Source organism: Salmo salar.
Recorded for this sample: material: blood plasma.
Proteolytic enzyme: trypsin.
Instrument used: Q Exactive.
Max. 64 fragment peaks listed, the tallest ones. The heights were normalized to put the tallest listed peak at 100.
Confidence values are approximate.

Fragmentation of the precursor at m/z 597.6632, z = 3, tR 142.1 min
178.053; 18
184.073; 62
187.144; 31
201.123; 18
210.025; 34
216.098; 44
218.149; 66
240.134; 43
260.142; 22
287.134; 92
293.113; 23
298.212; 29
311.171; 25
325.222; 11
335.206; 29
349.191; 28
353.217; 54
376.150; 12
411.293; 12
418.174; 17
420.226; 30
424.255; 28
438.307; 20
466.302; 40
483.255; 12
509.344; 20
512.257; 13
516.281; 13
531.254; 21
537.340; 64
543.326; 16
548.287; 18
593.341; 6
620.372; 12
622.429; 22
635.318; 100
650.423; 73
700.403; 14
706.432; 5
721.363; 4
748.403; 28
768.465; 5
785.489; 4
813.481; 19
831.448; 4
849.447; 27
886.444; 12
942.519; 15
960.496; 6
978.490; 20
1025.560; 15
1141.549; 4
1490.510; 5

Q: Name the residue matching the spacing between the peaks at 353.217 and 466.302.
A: They sit 113.085 apart, and that matches leucine or isoleucine (L/I) (residue mass 113.084).

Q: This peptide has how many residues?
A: It contains 16 residues.

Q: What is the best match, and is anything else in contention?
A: [Gln->pyro-Glu]-QKLLALYETISQAMKA
Posterior probability: 0.99
Lower-ranked matches: none close

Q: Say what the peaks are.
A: 201.12 [y(2)-17], 216.10 [SQ internal], 218.15 [y(2)], 240.13 [b(2)], 260.14 [MK internal], 287.13 [SQA internal], 293.11 [YE internal], 298.21 [LLA internal], 325.22 [a(3)], 335.21 [b(3)-18], 349.19 [y(3)], 353.22 [b(3)], 411.29 [LLAL internal], 418.17 [SQAM internal], 420.23 [y(4)], 438.31 [a(4)], 466.30 [b(4)], 509.34 [a(5)], 531.25 [y(5)-17], 537.34 [b(5)], 548.29 [y(5)], 622.43 [a(6)], 635.32 [y(6)], 650.42 [b(6)], 748.40 [y(7)], 785.49 [a(7)], 813.48 [b(7)], 831.45 [y(8)-18], 849.45 [y(8)], 942.52 [b(8)], 978.49 [y(9)], 1025.56 [b(9)-18], 1141.55 [y(10)]

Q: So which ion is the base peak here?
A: For m/z 635.318, the assignment is y(6): the last 6 residues (SQAMKA), charge 1+.

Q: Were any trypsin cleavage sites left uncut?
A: 2 left uncut: after K2 and K15.

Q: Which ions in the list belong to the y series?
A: y2, y3, y4, y5, y6, y7, y8, y9 and y10.

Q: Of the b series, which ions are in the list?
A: b2, b3, b4, b5, b6, b7 and b8.